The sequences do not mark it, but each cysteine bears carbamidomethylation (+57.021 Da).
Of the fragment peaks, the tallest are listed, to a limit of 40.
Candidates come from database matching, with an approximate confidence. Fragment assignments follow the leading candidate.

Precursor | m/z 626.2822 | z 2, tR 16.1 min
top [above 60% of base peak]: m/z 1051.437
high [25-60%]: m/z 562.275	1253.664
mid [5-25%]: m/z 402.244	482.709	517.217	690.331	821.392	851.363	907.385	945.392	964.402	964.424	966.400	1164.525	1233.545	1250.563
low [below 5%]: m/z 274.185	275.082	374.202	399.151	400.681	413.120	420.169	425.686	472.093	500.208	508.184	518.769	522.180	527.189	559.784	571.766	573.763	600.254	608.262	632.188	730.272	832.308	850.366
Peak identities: 274.185: y2, 275.082: int(GGC), 402.244: y4, 425.686: y7^2+, 482.709: y9^2+, 517.217: y10-18^2+, 562.275: y5, 573.763: y11-18^2+, 690.331: y6, 832.308: b8-18, 850.366: y7, 907.385: y8, 964.402: y9, 1051.437: y10, 1164.525: y11
Peptide: SLSGGCQCGAVR
How sure: 99%
Formula: C47H82N18O18S2
Calculated mass: 1250.5496 Da
Precursor mass error: +0.2 ppm
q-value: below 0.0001
Protein match: Glutathione-dependent formaldehyde-activating enzyme (CCNA_03797, A0A0H3CE42)
Precursor neutral mass: 1250.550 Da
Order not shown by the fragments: G9-A10, V11-R12

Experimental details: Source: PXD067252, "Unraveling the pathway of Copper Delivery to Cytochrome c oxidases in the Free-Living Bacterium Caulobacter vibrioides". Material from Caulobacter vibrioides NA1000 was analysed. Sample conditions: strain: NA1000; material: whole cells. Protein cleavage by trypsin. MS/MS acquired on timsTOF Pro.